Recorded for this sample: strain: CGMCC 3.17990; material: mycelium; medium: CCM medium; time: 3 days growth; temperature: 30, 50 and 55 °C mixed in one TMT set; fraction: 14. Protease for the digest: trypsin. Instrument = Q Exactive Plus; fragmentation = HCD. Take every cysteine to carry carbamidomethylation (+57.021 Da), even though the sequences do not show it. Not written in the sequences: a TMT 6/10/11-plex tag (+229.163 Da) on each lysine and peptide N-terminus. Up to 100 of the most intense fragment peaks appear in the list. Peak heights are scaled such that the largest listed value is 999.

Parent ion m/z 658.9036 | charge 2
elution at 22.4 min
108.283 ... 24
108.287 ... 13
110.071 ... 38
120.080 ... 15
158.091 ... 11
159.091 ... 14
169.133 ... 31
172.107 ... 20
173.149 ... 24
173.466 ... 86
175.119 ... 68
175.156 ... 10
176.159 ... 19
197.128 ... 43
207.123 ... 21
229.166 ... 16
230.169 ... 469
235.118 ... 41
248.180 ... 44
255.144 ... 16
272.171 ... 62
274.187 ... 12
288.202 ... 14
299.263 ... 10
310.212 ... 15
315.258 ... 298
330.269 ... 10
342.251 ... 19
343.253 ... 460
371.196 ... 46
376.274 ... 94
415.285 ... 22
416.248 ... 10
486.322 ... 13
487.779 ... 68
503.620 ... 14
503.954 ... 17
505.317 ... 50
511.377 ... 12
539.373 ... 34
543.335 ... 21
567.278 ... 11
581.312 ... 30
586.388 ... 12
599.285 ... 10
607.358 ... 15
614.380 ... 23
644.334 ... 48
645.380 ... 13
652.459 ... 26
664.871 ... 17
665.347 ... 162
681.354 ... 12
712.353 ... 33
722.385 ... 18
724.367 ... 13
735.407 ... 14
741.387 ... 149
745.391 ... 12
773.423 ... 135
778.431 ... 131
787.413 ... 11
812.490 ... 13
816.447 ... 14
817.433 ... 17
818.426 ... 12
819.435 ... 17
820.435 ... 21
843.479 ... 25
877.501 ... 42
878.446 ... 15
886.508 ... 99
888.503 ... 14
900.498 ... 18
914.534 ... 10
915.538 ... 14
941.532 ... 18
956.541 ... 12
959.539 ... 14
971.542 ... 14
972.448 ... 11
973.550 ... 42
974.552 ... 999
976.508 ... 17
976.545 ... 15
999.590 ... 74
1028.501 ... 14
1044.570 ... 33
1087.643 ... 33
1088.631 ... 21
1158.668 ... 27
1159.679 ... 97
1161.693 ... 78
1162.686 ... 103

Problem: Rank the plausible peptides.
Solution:
  IPVICEK | 0.99

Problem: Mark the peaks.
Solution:
- int PV-CO, 169.133
- int PV, 197.128
- cleaved tag, 230.169
- int PVI, 310.212
- a1, 315.258
- b1, 343.253
- y1, 376.274
- y6^2, 487.779
- y2, 505.317
- a3, 511.377
- b3, 539.373
- int PVICE, 599.285
- b4, 652.459
- y3, 665.347
- y4, 778.431
- b5, 812.490
- y5, 877.501
- b6, 941.532
- y6-H2O, 956.541
- y6, 974.552
Likely interfering peptide: ELATEILPHPPTGVDR/3 at m/z 658.70, with y1 175.119, b3 543.335, y6 644.334, y7 741.387, b5 773.423, y8 878.446, b6 886.508, b7 999.590